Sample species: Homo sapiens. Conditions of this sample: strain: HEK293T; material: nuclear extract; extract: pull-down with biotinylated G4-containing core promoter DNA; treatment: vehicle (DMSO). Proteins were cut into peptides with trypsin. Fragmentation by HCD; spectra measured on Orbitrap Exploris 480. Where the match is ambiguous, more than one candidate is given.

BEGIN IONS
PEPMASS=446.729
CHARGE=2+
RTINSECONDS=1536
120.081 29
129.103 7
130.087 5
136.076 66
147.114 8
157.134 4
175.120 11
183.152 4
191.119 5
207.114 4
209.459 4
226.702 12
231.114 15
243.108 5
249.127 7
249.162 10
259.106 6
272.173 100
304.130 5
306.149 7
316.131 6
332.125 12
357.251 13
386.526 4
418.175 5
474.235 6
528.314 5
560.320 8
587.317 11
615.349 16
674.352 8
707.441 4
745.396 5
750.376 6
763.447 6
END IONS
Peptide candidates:
1) AAYLSDPR	confident, 99%
PTMs: none; Chemical formula: C39H61N11O13; Theoretical neutral mass: 891.4450 Da; Matched intensity: 48%; Bond coverage: 5 of 7; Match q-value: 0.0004; Source protein: DNA-dependent protein kinase catalytic subunit (PRKDC, P78527); Protein positions: 3826-3833; Precursor neutral mass: 891.443 Da; Order taken from the database: S5-D6
Labelled peaks: 136.076 -> imm Y | 175.120 -> y1 | 272.173 -> y2 | 306.149 -> b3 | 474.235 -> y4 | 587.317 -> y5 | 750.376 -> y6